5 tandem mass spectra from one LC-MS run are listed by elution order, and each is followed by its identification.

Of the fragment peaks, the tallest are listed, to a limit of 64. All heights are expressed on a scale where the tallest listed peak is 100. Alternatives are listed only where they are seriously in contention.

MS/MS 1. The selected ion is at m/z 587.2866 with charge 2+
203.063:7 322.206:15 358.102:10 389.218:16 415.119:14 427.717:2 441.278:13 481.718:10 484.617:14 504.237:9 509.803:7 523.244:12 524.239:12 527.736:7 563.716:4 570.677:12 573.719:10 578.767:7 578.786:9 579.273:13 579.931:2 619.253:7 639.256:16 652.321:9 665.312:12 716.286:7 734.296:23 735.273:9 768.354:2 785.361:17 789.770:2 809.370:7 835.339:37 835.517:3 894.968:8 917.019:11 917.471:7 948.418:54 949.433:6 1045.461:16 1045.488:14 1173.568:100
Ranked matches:
- KPITDDDVDR 0.99
Theoretical neutral mass: 1172.5673 Da
Protein match: Coatomer subunit beta (COPB1, A0JN39)
Precursor neutral mass: 1172.559 Da
Matched peaks: 1173.568 (p); 948.418 (y8); 835.339 (y7); 734.296 (y6); 785.361 (b7); 389.218 (y3); 322.206 (b3-NH3); 1045.488 (y9); 523.244 (y9^2); 504.237 (y4); 578.786 (p-NH3^2); 652.321 (b6-H2O); 716.286 (y6-H2O); 768.354 (b7-NH3)

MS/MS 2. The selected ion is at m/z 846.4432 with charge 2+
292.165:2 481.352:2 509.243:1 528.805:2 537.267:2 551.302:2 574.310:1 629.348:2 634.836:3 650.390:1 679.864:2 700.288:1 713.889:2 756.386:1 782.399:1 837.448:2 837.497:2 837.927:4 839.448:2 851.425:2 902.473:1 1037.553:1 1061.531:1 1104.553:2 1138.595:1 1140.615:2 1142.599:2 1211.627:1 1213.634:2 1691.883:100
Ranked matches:
- KPEQATTSAQVAGLYK 0.90
Theoretical neutral mass: 1690.8890 Da
Protein match: DNA ligase (LIG1, A0A3S5ZPU0)
Precursor neutral mass: 1690.872 Da
Matched peaks: 1691.883 (p); 837.927 (p-NH3^2); 837.448 (p-H2O^2); 292.165 (y2-H2O); 537.267 (b5-NH3); 650.390 (y6); 782.399 (y15^2); 1037.553 (y10); 756.386 (b7); 1138.595 (y11)

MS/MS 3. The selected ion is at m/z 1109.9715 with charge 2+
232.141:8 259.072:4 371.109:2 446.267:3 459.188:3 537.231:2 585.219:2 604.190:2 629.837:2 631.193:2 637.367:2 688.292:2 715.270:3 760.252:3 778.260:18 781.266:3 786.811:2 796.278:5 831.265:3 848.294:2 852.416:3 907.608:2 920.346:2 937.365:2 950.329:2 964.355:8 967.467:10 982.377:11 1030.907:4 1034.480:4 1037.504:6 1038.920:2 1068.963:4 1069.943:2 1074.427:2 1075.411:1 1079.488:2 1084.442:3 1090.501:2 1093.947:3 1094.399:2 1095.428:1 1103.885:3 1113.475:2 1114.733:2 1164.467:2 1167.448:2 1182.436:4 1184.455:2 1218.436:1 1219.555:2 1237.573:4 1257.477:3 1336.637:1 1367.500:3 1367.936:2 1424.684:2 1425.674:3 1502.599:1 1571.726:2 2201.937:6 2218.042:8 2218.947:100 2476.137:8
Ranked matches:
- EM[Oxidation]EENFSVEAANYQDTIGR 0.90
Theoretical neutral mass: 2217.9484 Da
Protein match: Vimentin (VIM, P48616)
Precursor neutral mass: 2217.928 Da
Matched peaks: 2218.947 (p); 778.260 (b6-H2O); 982.377 (b8); 964.355 (b8-H2O); 232.141 (y2); 1037.504 (y9); 796.278 (b6); 1237.573 (y11); 259.072 (b2-H2O); 446.267 (y4); 852.416 (y7); 1219.555 (y11-H2O); 631.193 (b5-H2O); 1094.399 (b9-NH3); 1336.637 (y12)

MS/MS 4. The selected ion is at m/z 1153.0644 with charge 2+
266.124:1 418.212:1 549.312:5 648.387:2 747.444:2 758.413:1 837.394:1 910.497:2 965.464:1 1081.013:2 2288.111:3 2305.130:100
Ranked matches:
- GAHGIIVVYDVTDQESFNNVK 0.90
Theoretical neutral mass: 2304.1386 Da
Protein match: small monomeric GTPase (RAB1A, A0A3Q1N147)
Precursor neutral mass: 2304.114 Da
Matched peaks: 2305.130 (p); 549.312 (b6); 747.444 (b8); 910.497 (b9); 648.387 (b7); 965.464 (y8); 266.124 (b3); 837.394 (y7); 418.212 (b5-H2O)

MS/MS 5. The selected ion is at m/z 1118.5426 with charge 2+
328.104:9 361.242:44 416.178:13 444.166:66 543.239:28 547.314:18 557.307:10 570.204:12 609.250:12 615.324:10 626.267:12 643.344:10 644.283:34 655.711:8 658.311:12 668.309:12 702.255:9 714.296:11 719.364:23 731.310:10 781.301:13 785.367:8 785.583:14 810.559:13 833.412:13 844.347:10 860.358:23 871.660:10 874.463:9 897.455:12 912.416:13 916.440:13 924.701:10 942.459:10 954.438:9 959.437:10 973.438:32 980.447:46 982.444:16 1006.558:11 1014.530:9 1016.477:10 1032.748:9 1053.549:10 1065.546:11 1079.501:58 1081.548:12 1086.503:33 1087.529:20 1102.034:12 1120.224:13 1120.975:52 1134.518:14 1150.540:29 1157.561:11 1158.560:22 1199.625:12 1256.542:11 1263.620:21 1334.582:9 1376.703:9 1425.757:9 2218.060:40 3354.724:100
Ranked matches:
- NDDVVTSELLAVM[Oxidation]NGDWTLK 0.99
Theoretical neutral mass: 2235.0729 Da
Protein match: Prostaglandin F2 receptor negative regulator (PTGFRN, F1MT41)
Precursor neutral mass: 2235.071 Da
Matched peaks: 444.166 (b4); 1079.501 (y9); 980.447 (y8); 361.242 (y3); 644.283 (b6); 1086.503 (b10); 973.438 (b9); 1150.540 (y10); 543.239 (b5); 719.364 (y6); 860.358 (b8); 1263.620 (y11); 547.314 (y4); 916.440 (y8-CH4SO); 833.412 (y7); 626.267 (b6-H2O); 1199.625 (y11-CH4SO); 714.296 (b7-NH3); 1157.561 (b11); 731.310 (b7); 1376.703 (y12)

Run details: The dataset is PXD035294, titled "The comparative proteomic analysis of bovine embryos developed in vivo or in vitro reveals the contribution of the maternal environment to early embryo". The sample is from Bos taurus. The study compares the proteome of bovine embryos developed in vivo (recovered from superovulated, inseminated donors) with embryos produced in vitro, to assess the maternal contribution to early development. Pools of 4 grade-1 embryos at five stages (4-6 cell, 8-12 cell, morula, compact morula, blastocyst) were analysed by label-free quantitative nanoLC-MS/MS, with 3-4 pools per origin and stage. Experimental condition: material: pool of 4 embryos; time: 4-6 cell stage. Enzymatic digestion was performed using trypsin. Instrument used: timsTOF.